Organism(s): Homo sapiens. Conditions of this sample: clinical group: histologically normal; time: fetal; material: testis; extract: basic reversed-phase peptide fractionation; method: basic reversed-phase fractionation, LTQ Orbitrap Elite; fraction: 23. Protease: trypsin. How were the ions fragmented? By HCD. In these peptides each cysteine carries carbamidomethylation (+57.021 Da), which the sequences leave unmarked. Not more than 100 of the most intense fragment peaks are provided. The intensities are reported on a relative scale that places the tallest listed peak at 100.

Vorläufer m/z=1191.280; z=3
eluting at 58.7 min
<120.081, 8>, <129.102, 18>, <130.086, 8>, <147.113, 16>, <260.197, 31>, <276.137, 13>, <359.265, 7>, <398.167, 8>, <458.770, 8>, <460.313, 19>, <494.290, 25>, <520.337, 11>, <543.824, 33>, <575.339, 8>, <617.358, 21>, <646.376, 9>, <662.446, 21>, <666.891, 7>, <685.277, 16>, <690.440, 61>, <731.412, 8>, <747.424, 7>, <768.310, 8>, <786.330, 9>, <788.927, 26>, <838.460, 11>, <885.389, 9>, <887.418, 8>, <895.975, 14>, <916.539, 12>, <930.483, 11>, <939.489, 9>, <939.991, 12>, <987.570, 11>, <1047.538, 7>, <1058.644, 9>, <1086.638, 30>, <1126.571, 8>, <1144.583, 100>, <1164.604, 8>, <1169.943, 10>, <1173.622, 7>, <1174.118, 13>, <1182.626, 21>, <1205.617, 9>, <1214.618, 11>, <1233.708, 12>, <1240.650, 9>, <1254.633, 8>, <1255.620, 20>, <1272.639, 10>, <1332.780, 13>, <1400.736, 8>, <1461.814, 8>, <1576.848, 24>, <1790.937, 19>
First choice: RLHLGIPEAVFVEDVDSFM(+15.99)KQPGNETADTVLK, 99%
PTMs: oxidation on M19
Chemical formula: C158H251N41O51S
Monoisotopic mass: 3570.8028 Da
Matched intensity: 88%
Bonds covered: 23 of 31
Protein match: Prefoldin subunit 3 (VBP1, P61758)
Organism: Homo sapiens
Order not shown by the fragments: R1-L4, G5-I6, P7-E8, F18-M19, G23-E25
Labelled peaks:
y1 147.11
y2 260.20
y3 359.27
y4 460.31
y5 575.34
y6 646.38
y7 747.42
y10 1047.54
y11 1144.58
y12 1272.64
y13 1400.74
b4 520.34
b6 690.44
b8 916.54
b8²⁺ 458.77
b9 987.57
b9²⁺ 494.29
b10 1086.64
b10²⁺ 543.82
b11 1233.71
b11²⁺ 617.36
b12 1332.78
b12²⁺ 666.89
b13 1461.81
b13²⁺ 731.41
b14 1576.85
b14²⁺ 788.93
b15²⁺ 838.46
b16 1790.94
b16²⁺ 895.98
b17²⁺ 939.49
b21²⁺ 1214.62
y1-H2O 129.10
y1-NH3 130.09
y11-H2O 1126.57
y12-H2O 1254.63
y12-NH3 1255.62
b17-H2O²⁺ 930.48
b21-H2O²⁺ 1205.62
a6 662.45
a10 1058.64
prec-CH4SO³⁺ 1169.94
M(+15.99)K internal 276.14
PGNE internal 398.17
Imm-F 120.08
b17²⁺+i 939.99